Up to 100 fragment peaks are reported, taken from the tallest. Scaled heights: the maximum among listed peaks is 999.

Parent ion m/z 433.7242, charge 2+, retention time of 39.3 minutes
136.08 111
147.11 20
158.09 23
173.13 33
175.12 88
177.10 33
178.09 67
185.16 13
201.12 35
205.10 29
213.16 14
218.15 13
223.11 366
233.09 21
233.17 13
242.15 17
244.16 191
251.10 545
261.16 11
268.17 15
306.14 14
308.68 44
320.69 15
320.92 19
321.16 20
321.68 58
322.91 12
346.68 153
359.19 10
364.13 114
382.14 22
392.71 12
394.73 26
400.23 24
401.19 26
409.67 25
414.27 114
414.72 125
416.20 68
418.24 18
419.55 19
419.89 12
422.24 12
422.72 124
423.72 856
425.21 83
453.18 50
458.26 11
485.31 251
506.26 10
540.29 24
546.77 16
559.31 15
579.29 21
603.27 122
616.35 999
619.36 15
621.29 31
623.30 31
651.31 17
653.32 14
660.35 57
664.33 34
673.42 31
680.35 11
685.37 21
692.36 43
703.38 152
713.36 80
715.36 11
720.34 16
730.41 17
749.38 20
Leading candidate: YSMAPVAK
Probability: 0.99
Mods: none | Molecular formula: C39H63N9O11S | Theoretical neutral mass: 865.4368 Da | Mass error: -3.4 ppm | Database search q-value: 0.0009 | Order not fixed by the main ion series: P5-V6
Assigned peaks: 136.08 -> immonium Y, 147.11 -> y(1), 201.12 -> y(2)-NH3, 218.15 -> y(2), 223.11 -> a(2), 233.09 -> b(2)-H2O, 251.10 -> b(2), 268.17 -> int(APV), 308.68 -> y(6)²⁺, 364.13 -> b(3)-H2O, 382.14 -> b(3), 414.27 -> y(4), 425.21 -> prec-NH3²⁺, 453.18 -> b(4), 485.31 -> y(5), 616.35 -> y(6), 685.37 -> y(7)-H2O, 703.38 -> y(7), 720.34 -> b(7)

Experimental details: Proteolysis was carried out with trypsin. The instrument in this experiment was LTQ Orbitrap Velos; ions were fragmented by CID.